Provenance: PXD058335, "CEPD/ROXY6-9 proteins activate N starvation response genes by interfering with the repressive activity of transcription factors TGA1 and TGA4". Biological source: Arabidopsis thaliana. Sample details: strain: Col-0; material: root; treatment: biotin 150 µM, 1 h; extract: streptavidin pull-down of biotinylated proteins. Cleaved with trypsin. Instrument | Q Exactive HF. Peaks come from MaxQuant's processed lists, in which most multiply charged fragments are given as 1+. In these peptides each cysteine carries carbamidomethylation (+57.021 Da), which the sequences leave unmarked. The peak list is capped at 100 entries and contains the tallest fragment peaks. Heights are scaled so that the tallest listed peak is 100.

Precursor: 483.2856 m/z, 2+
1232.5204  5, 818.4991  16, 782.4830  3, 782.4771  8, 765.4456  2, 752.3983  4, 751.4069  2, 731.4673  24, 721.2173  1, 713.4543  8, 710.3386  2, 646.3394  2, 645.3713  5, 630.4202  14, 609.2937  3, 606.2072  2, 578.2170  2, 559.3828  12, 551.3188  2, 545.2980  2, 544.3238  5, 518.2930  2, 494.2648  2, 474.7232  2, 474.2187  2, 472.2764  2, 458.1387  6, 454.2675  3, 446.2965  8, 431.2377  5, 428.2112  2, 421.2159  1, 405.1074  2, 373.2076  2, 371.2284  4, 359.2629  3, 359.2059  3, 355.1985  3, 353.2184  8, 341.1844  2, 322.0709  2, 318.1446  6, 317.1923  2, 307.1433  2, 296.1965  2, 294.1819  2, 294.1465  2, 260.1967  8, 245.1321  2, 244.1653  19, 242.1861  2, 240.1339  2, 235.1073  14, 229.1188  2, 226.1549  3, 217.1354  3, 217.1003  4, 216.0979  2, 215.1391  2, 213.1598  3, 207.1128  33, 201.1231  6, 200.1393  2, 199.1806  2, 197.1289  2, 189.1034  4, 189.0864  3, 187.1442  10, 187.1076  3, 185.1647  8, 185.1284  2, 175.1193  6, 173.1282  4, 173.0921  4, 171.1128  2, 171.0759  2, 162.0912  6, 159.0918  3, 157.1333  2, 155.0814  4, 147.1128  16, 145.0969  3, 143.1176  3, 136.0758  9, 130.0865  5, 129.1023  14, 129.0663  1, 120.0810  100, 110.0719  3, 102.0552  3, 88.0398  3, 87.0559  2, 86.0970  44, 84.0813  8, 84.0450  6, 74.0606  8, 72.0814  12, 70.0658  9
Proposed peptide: FSTALSVLK
Reliability: firm, 99%
PTMs: none
Elemental formula: C45H76N10O13
Calculated monoisotopic mass: 964.5593 Da
Precursor error: -2.8 ppm
Precursor neutral mass: 964.557 Da
Order taken from the database: none
Fragment assignments: 72.0814 [imm V], 74.0606 [imm T], 84.0813 [imm K-NH3], 86.0970 [imm L/I], 120.0810 [imm F], 129.1023 [y1-H2O], 130.0865 [y1-NH3], 145.0969 [internal-TA-CO], 147.1128 [y1], 155.0814 [internal-TA-H2O], 157.1333 [internal-AL-CO], 171.0759 [internal-ST-H2O], 173.0921 [internal-TA], 173.1282 [internal-LS-CO], 185.1284 [internal-AL], 185.1647 [internal-VL-CO], 187.1076 [internal-SV], 189.0864 [internal-ST], 201.1231 [internal-LS], 207.1128 [a2], 213.1598 [internal-VL], 215.1391 [y4-NH3 2+], 217.1003 [b2-H2O], 235.1073 [b2], 242.1861 [y2-H2O], 260.1967 [y2], 318.1446 [b3-H2O], 359.2629 [y3], 371.2284 [internal-ALSV], 373.2076 [internal-STAL], 446.2965 [y4], 559.3828 [y5], 630.4202 [y6], 713.4543 [y7-H2O], 731.4673 [y7], 818.4991 [y8]